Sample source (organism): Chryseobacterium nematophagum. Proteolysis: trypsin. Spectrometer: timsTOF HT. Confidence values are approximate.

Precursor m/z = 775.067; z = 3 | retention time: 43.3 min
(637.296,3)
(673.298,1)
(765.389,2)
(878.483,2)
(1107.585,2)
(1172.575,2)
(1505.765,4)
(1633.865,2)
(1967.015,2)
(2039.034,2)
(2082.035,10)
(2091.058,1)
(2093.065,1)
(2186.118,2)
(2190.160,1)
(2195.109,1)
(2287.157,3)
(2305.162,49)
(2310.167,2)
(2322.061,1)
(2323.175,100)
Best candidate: HFTDDRISSLPTTLDINSYK
Assignment confidence: 60%
Next best: something else [40%]
Measured neutral mass: 2322.179 Da
Fragment ions:
1172.575  b10
2039.034  y18
2186.118  y19